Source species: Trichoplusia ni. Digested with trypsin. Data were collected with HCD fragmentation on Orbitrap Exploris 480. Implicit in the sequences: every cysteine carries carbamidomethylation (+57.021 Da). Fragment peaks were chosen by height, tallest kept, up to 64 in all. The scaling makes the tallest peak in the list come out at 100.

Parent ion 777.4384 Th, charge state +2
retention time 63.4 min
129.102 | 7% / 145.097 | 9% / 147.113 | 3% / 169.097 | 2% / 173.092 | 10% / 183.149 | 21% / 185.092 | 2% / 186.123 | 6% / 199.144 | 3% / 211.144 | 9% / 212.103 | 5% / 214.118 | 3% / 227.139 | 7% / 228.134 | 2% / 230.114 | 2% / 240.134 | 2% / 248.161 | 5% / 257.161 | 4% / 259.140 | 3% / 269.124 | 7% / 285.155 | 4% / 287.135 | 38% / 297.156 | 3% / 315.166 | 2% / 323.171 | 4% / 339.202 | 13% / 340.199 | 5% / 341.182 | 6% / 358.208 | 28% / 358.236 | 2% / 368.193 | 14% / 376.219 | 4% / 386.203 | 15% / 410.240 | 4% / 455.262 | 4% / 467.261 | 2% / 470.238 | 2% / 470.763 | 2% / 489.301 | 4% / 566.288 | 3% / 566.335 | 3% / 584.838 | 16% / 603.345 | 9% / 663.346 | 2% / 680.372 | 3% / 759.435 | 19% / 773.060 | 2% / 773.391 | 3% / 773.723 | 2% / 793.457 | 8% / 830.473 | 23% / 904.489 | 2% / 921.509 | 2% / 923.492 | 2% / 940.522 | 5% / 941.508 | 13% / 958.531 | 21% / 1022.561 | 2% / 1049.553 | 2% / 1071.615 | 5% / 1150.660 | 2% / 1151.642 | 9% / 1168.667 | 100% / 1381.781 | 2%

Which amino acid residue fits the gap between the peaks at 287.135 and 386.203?
The gap amounts to 99.068; the matching residue is valine (V) at residue mass 99.068.

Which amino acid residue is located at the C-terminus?
Lysine, symbol K.

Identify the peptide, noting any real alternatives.
1) TAGGVPIQAGVNLQTK (secure, 99%)

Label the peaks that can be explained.
- y11, 1168.667
- b4, 287.135
- y3-H2O, 358.208
- y8, 830.473
- y9, 958.531
- PI-CO internal, 183.149
- y7, 759.435
- y11²⁺, 584.838
- b5, 386.203
- b5-H2O, 368.193
- PIQ internal, 339.202
- y9-NH3, 941.508
- b2, 173.092
- y5, 603.345
- a2, 145.097
- y11-NH3, 1151.642
- PI internal, 211.144
- b4-H2O, 269.124
- y1-H2O, 129.102
- VN-CO internal, 186.123
- y10, 1071.615
- y9-H2O, 940.522
- y2, 248.161
- b3-H2O, 212.103
- PIQA internal, 410.240
- y4, 489.301
- y3, 376.219
- VNLQ internal, 455.262
- AGGV internal, 285.155
- VN internal, 214.118
- a4, 259.140
- y1, 147.113
- PIQAG internal, 467.261
- y9-H2O²⁺, 470.763
- y11-H2O, 1150.660
- b3, 230.114
- NL internal, 228.134
- y14, 1381.781

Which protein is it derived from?
Host cell factor 1 (LOC113499867, A0A7E5W6G8), residues 635 to 650.